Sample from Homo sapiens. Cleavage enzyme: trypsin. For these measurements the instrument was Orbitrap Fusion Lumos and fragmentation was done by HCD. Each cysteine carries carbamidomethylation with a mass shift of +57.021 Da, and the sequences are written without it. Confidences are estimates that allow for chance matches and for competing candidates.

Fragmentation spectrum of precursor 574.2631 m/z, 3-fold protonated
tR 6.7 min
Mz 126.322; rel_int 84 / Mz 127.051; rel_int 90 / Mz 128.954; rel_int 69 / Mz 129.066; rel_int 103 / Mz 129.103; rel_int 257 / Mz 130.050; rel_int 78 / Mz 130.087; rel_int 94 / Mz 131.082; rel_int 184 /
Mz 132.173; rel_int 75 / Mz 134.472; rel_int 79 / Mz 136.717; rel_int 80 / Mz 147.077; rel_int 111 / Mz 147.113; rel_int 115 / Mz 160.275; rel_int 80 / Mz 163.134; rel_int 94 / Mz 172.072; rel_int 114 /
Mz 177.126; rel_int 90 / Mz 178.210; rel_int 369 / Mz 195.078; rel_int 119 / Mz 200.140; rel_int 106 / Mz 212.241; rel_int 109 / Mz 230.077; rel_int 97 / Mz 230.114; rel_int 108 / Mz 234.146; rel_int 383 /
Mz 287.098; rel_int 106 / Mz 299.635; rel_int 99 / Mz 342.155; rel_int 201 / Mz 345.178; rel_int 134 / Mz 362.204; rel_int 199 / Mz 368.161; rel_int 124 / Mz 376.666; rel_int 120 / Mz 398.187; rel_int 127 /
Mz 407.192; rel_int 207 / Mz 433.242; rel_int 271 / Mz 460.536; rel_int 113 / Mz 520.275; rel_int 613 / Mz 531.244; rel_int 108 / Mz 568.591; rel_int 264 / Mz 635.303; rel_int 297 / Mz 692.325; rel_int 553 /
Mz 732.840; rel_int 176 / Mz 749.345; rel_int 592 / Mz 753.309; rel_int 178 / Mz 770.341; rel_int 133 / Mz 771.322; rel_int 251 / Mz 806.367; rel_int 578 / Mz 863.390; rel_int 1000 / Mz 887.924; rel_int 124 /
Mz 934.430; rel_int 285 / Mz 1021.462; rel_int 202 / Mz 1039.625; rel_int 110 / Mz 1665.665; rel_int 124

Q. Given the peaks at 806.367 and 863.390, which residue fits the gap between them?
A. Delta = 57.023; match: glycine (G) (residue mass 57.021).

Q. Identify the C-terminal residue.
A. That is lysine (K).

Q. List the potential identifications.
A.
1) QEAKENSAGGGGDSAQSK (secure, 99%)

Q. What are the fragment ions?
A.
147.113 → y1
234.146 → y2
362.204 → y3
433.242 → y4
520.275 → y5
635.303 → y6
692.325 → y7
749.345 → y8
806.367 → y9
863.390 → y10
934.430 → y11
1021.462 → y12
129.103 → y1-H2O
130.087 → y1-NH3
345.178 → y3-NH3
342.155 → b6-NH3^2+
770.341 → b7-NH3
230.114 → a2
568.591 → parent-NH3^3+
129.066 → int AG
172.072 → int GGG
200.140 → int AK
230.077 → int GGD
287.098 → int GGGD

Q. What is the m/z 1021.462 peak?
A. The annotation at m/z 1021.462 is y12, which stands for the last 12 residues (SAGGGGDSAQSK), charge 1+.

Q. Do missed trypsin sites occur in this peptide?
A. It contains 1, located after K4.

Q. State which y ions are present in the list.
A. y1, y2, y3, y4, y5, y6, y7, y8, y9, y10, y11 and y12.